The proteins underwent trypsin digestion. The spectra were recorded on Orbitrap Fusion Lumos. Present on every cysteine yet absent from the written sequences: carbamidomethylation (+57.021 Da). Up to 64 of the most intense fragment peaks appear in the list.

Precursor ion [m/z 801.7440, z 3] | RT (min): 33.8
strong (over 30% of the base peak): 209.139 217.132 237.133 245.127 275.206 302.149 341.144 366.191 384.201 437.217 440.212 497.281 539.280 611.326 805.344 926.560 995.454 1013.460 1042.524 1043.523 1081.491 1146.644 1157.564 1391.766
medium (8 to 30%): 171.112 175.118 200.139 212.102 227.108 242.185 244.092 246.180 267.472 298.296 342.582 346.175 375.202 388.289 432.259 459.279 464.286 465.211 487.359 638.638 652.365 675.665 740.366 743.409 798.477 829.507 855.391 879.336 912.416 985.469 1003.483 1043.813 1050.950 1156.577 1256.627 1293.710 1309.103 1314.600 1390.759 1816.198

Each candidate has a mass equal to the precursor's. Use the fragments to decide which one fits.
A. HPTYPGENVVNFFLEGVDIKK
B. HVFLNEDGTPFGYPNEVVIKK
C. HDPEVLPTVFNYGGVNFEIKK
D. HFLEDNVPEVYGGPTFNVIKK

B (HVFLNEDGTPFGYPNEVVIKK). For the b and y ions, the match counts are 3 for A, 17 for B, 3 for C and 5 for D.

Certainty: almost certain
Peak assignments: {"209.139": "a2", "237.133": "b2", "275.206": "y2", "302.149": "int(PFG)", "341.144": "int(PNE)", "346.175": "int(TPF)", "366.191": "b3-H2O", "375.202": "int(FLN)", "384.201": "b3", "388.289": "y3", "440.212": "int(PNEV)", "465.211": "int(PFGY)", "487.359": "y4", "497.281": "b4", "539.280": "int(PNEVV)", "611.326": "b5", "652.365": "int(PNEVVI)", "740.366": "b6", "829.507": "y7", "855.391": "b7", "912.416": "b8", "926.560": "y8", "985.469": "a9", "995.454": "b9-H2O", "1013.460": "b9", "1146.644": "y10", "1293.710": "y11", "1314.600": "b12", "1390.759": "y12", "1391.766": "y12 13C"}